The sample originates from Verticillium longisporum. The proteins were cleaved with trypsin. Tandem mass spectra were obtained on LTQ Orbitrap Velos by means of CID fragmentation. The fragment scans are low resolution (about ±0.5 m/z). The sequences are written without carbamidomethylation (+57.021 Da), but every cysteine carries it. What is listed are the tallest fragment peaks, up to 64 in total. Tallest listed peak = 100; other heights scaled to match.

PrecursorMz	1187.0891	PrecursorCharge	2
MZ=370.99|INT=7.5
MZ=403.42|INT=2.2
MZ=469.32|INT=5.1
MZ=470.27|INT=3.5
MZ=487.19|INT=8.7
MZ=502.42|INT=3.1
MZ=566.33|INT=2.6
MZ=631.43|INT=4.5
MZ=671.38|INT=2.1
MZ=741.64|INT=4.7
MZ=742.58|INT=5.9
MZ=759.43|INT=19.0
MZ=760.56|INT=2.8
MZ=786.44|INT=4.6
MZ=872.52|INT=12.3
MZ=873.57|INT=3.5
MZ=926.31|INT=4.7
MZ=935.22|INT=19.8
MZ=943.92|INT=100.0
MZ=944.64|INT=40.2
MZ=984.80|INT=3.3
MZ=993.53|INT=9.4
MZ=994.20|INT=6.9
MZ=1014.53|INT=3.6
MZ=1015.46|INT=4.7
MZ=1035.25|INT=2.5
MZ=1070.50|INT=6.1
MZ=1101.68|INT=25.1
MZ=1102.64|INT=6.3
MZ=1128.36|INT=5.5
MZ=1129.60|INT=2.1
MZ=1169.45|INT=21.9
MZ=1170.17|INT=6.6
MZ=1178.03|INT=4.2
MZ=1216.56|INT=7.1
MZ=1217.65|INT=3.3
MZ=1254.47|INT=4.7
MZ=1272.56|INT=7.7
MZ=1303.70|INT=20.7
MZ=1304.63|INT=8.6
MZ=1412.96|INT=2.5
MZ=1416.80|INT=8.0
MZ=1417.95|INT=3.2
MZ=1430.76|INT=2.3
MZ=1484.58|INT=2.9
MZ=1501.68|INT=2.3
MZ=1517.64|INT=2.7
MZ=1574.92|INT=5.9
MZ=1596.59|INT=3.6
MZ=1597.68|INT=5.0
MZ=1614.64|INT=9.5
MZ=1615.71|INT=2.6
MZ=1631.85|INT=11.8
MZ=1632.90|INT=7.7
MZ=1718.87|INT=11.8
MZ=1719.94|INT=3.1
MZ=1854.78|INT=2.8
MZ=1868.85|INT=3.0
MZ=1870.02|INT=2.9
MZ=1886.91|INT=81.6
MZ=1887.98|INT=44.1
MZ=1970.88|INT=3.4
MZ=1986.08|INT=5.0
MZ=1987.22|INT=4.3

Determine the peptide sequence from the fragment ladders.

With m/z 1187.0891 and charge 2+, the precursor has a neutral mass of 2372.164 Da.

The y ladder begins at 19.018 (water plus a proton) and is read from the C-terminus:
y(n) 403.42: +384.40 = an open gap
y(n) 502.42: +99.00 = V
y(n) 631.43: +129.01 = E
y(n) 759.43: +128.00 = K/Q
y(n) 872.52: +113.09 = L/I
y(n) 1014.53: +142.01 = tentatively A + A
y(n) 1101.68: +87.15 = S
y(n) 1216.56: +114.88 = D
y(n) 1303.70: +87.14 = S
y(n) 1416.80: +113.10 = L/I
y(n) 1517.64: +100.84 = T
y(n) 1574.92: +57.28 = G
y(n) 1631.85: +56.93 = G
y(n) 1718.87: +87.02 = S
y(n) 1886.91: +168.04 = possibly A + P (order not shown)
y(n) 1986.08: +99.17 = V
What remains between the final y ion and the whole peptide (MH+)? 387.09 = an open gap

Series: b; read from: N-terminus; start: a proton (1.007):
b(n) 487.19: +486.18 = an open gap
b(n) 1070.50: +583.31 = an open gap
b(n) 1272.56: +202.06 = possibly A + M, or D + S, or T + T (order not shown)
b(n) 1430.76: +158.20 = possibly A + S, or G + T (order not shown)
b(n) 1501.68: +70.92 = A
b(n) 1614.64: +112.96 = L/I
b(n) 1970.88: +356.24 = an open gap
From the last b ion to the whole peptide (MH+, less water): 384.28 = an open gap

Given the precursor mass, the b ion at 1430.76 and the y ion at 1014.53 break bonds that are 71.11 apart: A

That gives <387.09>V<168.04>SGGTLSDSAAL(K/Q)EV<384.40>; these steps do not settle the rest. Mass does not tell L from I, so L stands for either.

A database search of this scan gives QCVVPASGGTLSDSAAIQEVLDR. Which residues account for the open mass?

Gap 387.09 -> QC(+57.02)V (387.158)
Gap 168.04 -> PA (168.090)
Gap 384.40 -> LDR (384.212)
Peptide mass: 2372.164 Da (calculated).

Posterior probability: 0.99
Explained peaks: 370.99: b3-NH3+; 403.42: y3+; 469.32: b4-H2O+; 487.19: b4+; 502.42: y4+; 566.33: b5-H2O+; 631.43: y5+; 759.43: y6+; 760.56: y6+ iso1; 872.52: y7+; 873.57: y7+ iso1; 935.22: y19-H2O++; 943.92: y19++; 993.53: y20++; 1014.53: y9+; 1070.50: b11+; 1101.68: y10+; 1102.64: y10+ iso1; 1178.03: parent-H2O++; 1216.56: y11+; 1217.65: y11+ iso1; 1254.47: b13-H2O+; 1272.56: b13+; 1303.70: y12+; 1304.63: y12+ iso1; 1416.80: y13+; 1417.95: y13+ iso1; 1430.76: b15+; 1484.58: b16-NH3+; 1501.68: b16+; 1517.64: y14+; 1574.92: y15+; 1597.68: b17-NH3+; 1614.64: b17+; 1615.71: b17+ iso1; 1631.85: y16+; 1632.90: y16+ iso1; 1718.87: y17+; 1719.94: y17+ iso1; 1854.78: b19-NH3+; 1868.85: y19-H2O+; 1886.91: y19+; 1887.98: y19+ iso1; 1970.88: b20+; 1986.08: y20+; 1987.22: y20+ iso1